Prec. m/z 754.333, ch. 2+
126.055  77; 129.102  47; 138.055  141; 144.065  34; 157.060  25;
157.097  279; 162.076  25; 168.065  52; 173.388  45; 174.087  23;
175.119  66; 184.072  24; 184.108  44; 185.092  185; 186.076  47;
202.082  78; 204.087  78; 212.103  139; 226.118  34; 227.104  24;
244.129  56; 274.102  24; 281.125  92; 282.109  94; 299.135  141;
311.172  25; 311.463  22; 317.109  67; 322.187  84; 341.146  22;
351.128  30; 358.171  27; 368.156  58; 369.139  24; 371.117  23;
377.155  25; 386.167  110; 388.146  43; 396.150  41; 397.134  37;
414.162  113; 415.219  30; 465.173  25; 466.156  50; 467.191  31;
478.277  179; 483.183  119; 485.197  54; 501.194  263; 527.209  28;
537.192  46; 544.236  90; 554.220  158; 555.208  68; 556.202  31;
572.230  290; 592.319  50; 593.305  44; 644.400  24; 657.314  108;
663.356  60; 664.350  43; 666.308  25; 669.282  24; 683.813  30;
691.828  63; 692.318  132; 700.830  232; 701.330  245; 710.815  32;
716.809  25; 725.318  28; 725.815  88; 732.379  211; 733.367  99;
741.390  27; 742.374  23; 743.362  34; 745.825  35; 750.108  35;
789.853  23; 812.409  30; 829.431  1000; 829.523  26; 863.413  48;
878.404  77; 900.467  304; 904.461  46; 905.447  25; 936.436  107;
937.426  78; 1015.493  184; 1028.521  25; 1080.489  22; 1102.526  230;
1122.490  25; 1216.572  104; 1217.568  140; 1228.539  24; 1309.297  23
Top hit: SPNSDAP[Oxidation]C[Carbamidomethyl]ANGVFR
Confidence: 75%
Observed mass: 1506.651 Da
Interpreted peaks: a2 157.10, y1 175.12, b2 185.09, internal-SDA 274.10, b3-H2O 281.13, b3-NH3 282.11, b3 299.14, internal-NSD 317.11, y2 322.19, a4 358.17, b4-H2O 368.16, b4-NH3 369.14, b4 386.17, internal-NSDA 388.15, internal-PNSD 414.16, y4 478.28, b5-H2O 483.18, internal-PNSDA 485.20, b5 501.19, a6 544.24, b6-H2O 554.22, b6-NH3 555.21, b6 572.23, y5 592.32, y6 663.36, y13++ 710.82, precursor-NH3++ 745.83, y8 936.44, y10 1122.49

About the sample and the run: Conditions of this sample: organism: human gut microbiota; material: fecal microbes (stool). Cleavage enzyme: trypsin. The fragmentation method was HCD, and the measurements were made on Orbitrap Fusion.